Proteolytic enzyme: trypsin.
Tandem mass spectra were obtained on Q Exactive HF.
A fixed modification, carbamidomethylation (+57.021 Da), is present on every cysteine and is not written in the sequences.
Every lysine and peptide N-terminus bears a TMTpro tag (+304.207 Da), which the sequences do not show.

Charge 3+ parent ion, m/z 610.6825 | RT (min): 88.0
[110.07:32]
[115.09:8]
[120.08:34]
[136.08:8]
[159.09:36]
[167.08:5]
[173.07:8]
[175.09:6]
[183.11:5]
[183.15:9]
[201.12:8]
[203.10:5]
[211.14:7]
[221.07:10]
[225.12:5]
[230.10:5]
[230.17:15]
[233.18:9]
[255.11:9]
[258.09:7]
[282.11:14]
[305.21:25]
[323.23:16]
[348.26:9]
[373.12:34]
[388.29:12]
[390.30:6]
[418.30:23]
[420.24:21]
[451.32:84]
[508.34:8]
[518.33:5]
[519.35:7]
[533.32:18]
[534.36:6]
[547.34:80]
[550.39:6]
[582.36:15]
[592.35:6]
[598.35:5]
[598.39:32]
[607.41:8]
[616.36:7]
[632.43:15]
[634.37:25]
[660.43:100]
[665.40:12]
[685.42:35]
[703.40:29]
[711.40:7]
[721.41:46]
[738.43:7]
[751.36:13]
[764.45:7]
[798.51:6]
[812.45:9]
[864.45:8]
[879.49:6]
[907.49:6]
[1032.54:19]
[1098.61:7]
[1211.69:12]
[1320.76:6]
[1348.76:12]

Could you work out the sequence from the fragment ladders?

With m/z 610.6825 and charge 3+, the precursor has a neutral mass of 1829.026 Da.

y series, C-terminal end first, starting from the mass of water plus a proton (19.018):
y1 451.32: +432.30 = K(+304.21)
y2 598.39: +147.07 = F
y3 685.42: +87.03 = S
y4 798.51: +113.09 = L/I
Remainder from the last y ion to MH+: 1031.52 = unidentified residues

b series | from N-terminus | start H+ (1.007):
b1 418.30: +417.29 = L/I with the terminal +304.21
b2 547.34: +129.04 = E
b3 660.43: +113.09 = L/I
b? 1032.54: +372.11 = unidentified residues

Result: LEL[gap 372.11]LSFK, incomplete where a mass is shown. L stands for leucine or isoleucine, which have the same mass.

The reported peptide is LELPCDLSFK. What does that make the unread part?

PC[Carbamidomethyl]D accounts for the 372.11 gap (calc. 372.110).
The whole peptide comes to 1829.025 Da, against 1829.026 measured.

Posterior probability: 0.99
Peak assignments: 120.08 is imm. F; 183.11 is LS-H2O internal; 183.15 is LP-CO internal; 201.12 is LS internal; 211.14 is LP internal; 230.10 is PC-CO internal; 258.09 is PC internal; 305.21 is tag ion; 373.12 is PCD internal; 390.30 is a1; 418.30 is b1; 451.32 is y1; 519.35 is a2; 547.34 is b2; 598.39 is y2; 632.43 is a3; 660.43 is b3; 685.42 is y3; 798.51 is y4; 1032.54 is b6